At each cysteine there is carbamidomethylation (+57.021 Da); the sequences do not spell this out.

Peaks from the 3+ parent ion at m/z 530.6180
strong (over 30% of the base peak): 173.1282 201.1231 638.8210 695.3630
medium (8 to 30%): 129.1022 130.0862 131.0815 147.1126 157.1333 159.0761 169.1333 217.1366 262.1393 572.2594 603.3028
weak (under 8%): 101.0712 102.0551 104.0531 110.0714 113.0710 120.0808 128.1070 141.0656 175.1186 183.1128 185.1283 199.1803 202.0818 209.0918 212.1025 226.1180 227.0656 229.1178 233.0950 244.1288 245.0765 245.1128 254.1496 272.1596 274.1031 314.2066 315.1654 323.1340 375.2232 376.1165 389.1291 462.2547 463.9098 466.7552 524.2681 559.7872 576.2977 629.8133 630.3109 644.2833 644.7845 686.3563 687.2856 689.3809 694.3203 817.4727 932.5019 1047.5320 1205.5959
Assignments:
147.1126  y1 +K
262.1393  y2 +D
375.2232  y3 +L
462.2547  y4 +S
576.2977  y5 +N
689.3809  y6 +I
817.4727  y7 +K
932.5019  y8 +D
466.7552  y8^2
1047.5320  y9 +D
524.2681  y9^2
559.7872  y10^2 +A
1205.5959  y11 +S
603.3028  y11^2
638.8210  y12^2 +A
695.3630  y13^2 +L
463.9098  y13^3
201.1231  b2 +SL
314.2066  b3 +L
129.1022  y1-H2O
130.0862  y1-NH3
244.1288  y2-H2O
245.1128  y2-NH3
629.8133  y12-H2O^2
630.3109  y12-NH3^2
686.3563  y13-H2O^2
183.1128  b2-H2O
173.1282  a2
131.0815  int. AS-CO
141.0656  int. AS-H2O
157.1333  int. LA-CO
159.0761  int. AS
185.1283  int. LA
202.0818  int. NS
229.1178  int. LD
254.1496  int. LAS-H2O
272.1596  int. LAS
274.1031  int. SAD
315.1654  int. INS
389.1291  int. SADD
Candidates, best first:
- SLLASADDKINSLDK | very strong
Precursor mass error: +0.9 ppm; Share of listed intensity explained: 81%; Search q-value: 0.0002; Source protein: Major antigen, putative (Bma-lfi-1.1, A0A4E9FCT2); Protein positions: 1050-1064; Organism: Brugia malayi; Observed mass: 1588.832 Da

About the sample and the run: The sample derives from Brugia malayi. Experimental condition: material: whole worms; time: adult male; treatment: PNGase F deglycosylation in 18O water; extract: total tryptic peptides (no enrichment). Proteolysis was carried out with trypsin. Acquisition was done on Q Exactive.